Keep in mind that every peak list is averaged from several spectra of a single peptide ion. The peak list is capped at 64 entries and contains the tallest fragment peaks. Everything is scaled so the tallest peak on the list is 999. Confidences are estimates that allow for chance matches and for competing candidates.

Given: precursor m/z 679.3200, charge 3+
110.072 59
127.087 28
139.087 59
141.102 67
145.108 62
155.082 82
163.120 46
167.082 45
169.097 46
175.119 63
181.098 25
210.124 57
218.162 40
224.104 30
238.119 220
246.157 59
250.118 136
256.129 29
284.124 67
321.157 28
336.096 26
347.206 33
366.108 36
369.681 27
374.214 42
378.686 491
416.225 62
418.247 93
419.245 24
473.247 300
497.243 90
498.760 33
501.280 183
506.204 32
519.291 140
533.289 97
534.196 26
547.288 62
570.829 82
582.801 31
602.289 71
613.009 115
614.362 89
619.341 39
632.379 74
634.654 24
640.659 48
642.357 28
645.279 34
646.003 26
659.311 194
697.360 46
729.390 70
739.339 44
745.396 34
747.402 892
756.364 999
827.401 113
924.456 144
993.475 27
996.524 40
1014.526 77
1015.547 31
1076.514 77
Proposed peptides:
#1 (itraq4)-TTATLDPTS(ph)PAPGEGPSGR (95%)
PTMs: an iTRAQ 4-plex tag on the N-terminus and phosphorylation on S9; Formula: C79[13C]3H135N23[15N]O34P; Calculated mass: 2034.9381 Da; Intensity explained: 74%
Explained peaks:
- PG-CO internal, 127.087
- PA-CO internal, 141.102
- tag ion, 145.108
- PG internal, 155.082
- PA internal, 169.097
- y1, 175.119
- a1, 218.162
- b1, 246.157
- PGE internal, 284.124
- y7-H2O++, 321.157
- S(ph)PA internal, 336.096
- b2, 347.206
- PTS(ph) internal, 366.108
- y8-H2O++, 369.681
- y8++, 378.686
- y4, 416.225
- y5, 473.247
- y11-H3PO4++, 497.243
- b4-H2O, 501.280
- b4, 519.291
- PTS(ph)PA internal, 534.196
- y6, 602.289
- b5-H2O, 614.362
- b5, 632.379
- y13++, 645.279
- y7, 659.311
- b6-H2O, 729.390
- y8-NH3, 739.339
- b6, 747.402
- y8, 756.364
- y9, 827.401
- y10, 924.456
- y11-H3PO4, 993.475
- b9-H3PO4, 1014.526

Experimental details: Derived from Mus musculus. Precursors were fragmented using HCD.